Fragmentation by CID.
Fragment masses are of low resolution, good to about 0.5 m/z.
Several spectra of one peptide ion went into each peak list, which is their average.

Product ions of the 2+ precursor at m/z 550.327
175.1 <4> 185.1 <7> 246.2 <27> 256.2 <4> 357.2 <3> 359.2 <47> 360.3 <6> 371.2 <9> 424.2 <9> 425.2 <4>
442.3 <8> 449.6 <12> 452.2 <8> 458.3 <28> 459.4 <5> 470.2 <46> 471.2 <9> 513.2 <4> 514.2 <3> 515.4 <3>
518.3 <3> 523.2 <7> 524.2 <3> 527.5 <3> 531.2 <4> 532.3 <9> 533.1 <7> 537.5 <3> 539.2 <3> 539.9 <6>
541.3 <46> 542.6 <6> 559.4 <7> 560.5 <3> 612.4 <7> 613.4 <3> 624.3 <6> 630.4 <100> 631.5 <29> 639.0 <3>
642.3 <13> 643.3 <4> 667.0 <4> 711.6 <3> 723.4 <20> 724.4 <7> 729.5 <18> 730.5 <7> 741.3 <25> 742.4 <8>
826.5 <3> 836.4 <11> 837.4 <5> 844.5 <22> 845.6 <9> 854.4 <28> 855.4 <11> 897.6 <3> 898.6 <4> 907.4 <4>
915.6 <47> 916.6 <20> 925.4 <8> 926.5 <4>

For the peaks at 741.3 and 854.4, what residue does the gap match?
A gap of 113.1 fits leucine or isoleucine (L/I), residue mass 113.1.

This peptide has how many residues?
Residues: 11.

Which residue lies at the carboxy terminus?
Arginine, R.

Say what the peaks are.
175.1 [y1 +R] | 246.2 [y2 +A] | 359.2 [y3 +L] | 458.3 [y4 +V] | 559.4 [y5 +T] | 630.4 [y6 +A] | 729.5 [y7 +V] | 844.5 [y8 +D] | 915.6 [y9 +A] | 185.1 [b2 +AL] | 256.2 [b3 +A] | 371.2 [b4 +D] | 470.2 [b5 +V] | 642.3 [b7 +AT] | 741.3 [b8 +V] | 854.4 [b9 +L] | 925.4 [b10 +A] | 612.4 [y6-H2O] | 452.2 [b5-H2O] | 523.2 [b6-H2O] | 624.3 [b7-H2O] | 723.4 [b8-H2O] | 836.4 [b9-H2O] | 442.3 [a5] | 360.3 [y3 isotope] | 459.4 [y4 isotope] | 471.2 [b5 isotope] | 524.2 [b6-H2O isotope] | 560.5 [y5 isotope] | 631.5 [y6 isotope] | 643.3 [b7 isotope] | 724.4 [b8-H2O isotope] | 730.5 [y7 isotope] | 742.4 [b8 isotope] | 837.4 [b9-H2O isotope] | 845.6 [y8 isotope] | 855.4 [b9 isotope] | 916.6 [y9 isotope] | 926.5 [b10 isotope]

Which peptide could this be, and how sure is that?
ALADVATVLAR 99%